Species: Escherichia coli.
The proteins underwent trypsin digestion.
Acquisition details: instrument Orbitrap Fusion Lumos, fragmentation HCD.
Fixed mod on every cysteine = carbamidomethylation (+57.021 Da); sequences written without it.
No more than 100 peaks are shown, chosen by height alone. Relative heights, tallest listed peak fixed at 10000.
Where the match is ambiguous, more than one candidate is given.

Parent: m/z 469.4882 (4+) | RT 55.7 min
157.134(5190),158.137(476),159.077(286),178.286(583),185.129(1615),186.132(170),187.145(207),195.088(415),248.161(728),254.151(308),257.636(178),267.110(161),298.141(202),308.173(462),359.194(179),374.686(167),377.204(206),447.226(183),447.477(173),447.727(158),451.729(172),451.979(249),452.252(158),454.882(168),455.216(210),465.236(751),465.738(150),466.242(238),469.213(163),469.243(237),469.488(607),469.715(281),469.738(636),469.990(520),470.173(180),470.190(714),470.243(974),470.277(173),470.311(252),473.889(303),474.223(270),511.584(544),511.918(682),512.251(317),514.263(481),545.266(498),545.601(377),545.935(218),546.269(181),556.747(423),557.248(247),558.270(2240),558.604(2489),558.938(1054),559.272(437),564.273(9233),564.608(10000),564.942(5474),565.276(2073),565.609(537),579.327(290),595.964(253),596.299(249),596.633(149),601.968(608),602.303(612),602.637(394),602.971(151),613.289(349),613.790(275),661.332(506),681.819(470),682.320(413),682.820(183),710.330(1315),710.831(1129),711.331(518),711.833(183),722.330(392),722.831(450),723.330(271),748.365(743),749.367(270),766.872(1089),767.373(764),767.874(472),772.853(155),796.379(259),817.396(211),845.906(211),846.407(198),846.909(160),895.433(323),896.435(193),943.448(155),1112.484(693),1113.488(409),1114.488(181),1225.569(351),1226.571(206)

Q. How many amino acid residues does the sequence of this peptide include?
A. 17 residues.

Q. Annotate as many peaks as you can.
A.
248.161 y2 +TK
377.204 y3 +E
514.263 y4 +H
257.636 y4++
661.332 y5 +F
748.365 y6 +S
374.686 y6++
895.433 y7 +F
1112.484 y9 +GC
556.747 y9++
1225.569 y10 +I
613.289 y10++
681.819 y11++ +H
454.882 y11+++
710.330 y12++ +G
473.889 y12+++
766.872 y13++ +I
511.584 y13+++
817.396 y14++ +T
545.266 y14+++
845.906 y15++ +G
564.273 y15+++
601.968 y16+++ +L
451.729 y16++++
185.129 b2 +AL
359.194 y3-H2O
157.134 a2
469.488 p++++
159.077 internal GT
195.088 internal GH
267.110 internal HE
308.173 internal IGH
158.137 a2 isotope
186.132 b2 isotope
451.979 y16++++ isotope
455.216 y11+++ isotope
469.738 p++++ isotope
469.990 p++++ 2nd isotope
470.243 p++++ 3rd isotope
474.223 y12+++ isotope
511.918 y13+++ isotope
512.251 y13+++ 2nd isotope
545.601 y14+++ isotope
545.935 y14+++ 2nd isotope
546.269 y14+++ 3rd isotope
557.248 y9++ isotope
564.608 y15+++ isotope
564.942 y15+++ 2nd isotope
565.276 y15+++ 3rd isotope
602.303 y16+++ isotope
602.637 y16+++ 2nd isotope
602.971 y16+++ 3rd isotope
613.790 y10++ isotope
682.320 y11++ isotope
682.820 y11++ 2nd isotope
710.831 y12++ isotope
711.331 y12++ 2nd isotope
711.833 y12++ 3rd isotope
749.367 y6 isotope
767.373 y13++ isotope
767.874 y13++ 2nd isotope
846.407 y15++ isotope
846.909 y15++ 2nd isotope
896.435 y7 isotope
1113.488 y9 isotope
1114.488 y9 2nd isotope
1226.571 y10 isotope

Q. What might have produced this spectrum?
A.
  ALGTIGHIGCFSFHETK (99%)